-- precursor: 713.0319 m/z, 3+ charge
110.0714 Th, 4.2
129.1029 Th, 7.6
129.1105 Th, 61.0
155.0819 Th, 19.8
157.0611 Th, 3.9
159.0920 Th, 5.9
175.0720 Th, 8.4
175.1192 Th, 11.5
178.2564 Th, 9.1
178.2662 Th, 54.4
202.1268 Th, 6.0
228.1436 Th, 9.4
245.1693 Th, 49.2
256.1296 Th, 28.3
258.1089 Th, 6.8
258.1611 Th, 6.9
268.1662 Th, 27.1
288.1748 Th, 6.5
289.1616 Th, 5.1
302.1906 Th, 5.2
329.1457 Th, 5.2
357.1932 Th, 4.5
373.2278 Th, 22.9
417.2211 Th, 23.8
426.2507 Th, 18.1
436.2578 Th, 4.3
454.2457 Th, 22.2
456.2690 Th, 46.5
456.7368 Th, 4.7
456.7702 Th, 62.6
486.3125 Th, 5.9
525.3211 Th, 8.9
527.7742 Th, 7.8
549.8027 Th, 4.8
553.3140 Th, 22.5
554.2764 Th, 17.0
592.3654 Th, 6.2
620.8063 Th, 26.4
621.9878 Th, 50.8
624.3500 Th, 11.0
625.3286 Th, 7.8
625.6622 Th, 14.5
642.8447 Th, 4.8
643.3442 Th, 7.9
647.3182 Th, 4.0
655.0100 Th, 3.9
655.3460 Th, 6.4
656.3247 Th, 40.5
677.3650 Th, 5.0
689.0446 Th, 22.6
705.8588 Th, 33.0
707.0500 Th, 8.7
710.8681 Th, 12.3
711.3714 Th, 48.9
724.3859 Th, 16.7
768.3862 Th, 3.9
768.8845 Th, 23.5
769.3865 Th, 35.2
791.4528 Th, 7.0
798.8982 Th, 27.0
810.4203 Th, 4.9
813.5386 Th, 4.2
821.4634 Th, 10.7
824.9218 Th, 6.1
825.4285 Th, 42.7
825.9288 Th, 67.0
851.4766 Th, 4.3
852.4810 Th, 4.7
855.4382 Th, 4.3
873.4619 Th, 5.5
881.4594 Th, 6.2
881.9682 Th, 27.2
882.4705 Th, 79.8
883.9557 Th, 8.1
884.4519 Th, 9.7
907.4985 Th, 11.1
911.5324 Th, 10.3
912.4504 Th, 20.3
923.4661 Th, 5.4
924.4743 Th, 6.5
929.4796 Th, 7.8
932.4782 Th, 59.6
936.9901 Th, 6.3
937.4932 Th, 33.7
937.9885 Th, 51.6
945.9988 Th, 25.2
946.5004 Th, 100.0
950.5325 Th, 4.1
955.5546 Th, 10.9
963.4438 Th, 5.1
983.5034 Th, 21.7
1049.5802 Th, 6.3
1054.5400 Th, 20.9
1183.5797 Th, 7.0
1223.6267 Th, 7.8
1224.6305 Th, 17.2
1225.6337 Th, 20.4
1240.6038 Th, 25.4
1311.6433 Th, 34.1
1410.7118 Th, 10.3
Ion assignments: 110.0714 Imm-H, 157.0611 b2-H2O, 159.0920 Imm-W, 175.0720 b2, 175.1192 y1, 256.1296 b3-H2O, 258.1089 int AGE, 268.1662 int PGL, 289.1616 y2, 329.1457 int AGEA, 357.1932 int GLW, 417.2211 y4, 454.2457 int PGLW, 456.7368 y9^2+, 527.7742 y11^2+, 553.3140 int PGLWV, 554.2764 y5, 620.8063 y13^2+, 621.9878 y19^3+, 624.3500 int PGLWVA, 647.3182 y14-H2O^2+, 655.0100 y20^3+, 655.3460 y20^3+ 13C, 656.3247 y14^2+, 705.8588 y15^2+, 724.3859 y7, 798.8982 y16^2+, 825.4285 y8, 855.4382 y17^2+, 883.9557 y18^2+, 884.4519 y18^2+ 13C, 923.4661 y19-H2O^2+, 932.4782 y19^2+, 983.5034 y10, 1054.5400 y11, 1183.5797 y12, 1225.6337 b13, 1240.6038 y13, 1311.6433 y14, 1410.7118 y15
Peptide call: SSVPGLWVAGEAASTGLHGANR
Probability: 0.99
Explained intensity: 38%; Bond coverage: 18 of 21; Source protein: L-aspartate oxidase (nadB, Q2JZX2); Organism: Rhizobium etli

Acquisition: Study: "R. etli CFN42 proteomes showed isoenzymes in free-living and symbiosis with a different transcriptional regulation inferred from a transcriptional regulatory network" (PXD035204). The sample derives from Rhizobium etli CFN 42. The sample: strain: CFN42; material: free-living cells; setting: free-living culture; time: 6 h growth; medium: minimal medium with ammonium chloride and succinate. Proteolytic enzyme: trypsin. Setup: LTQ, HCD.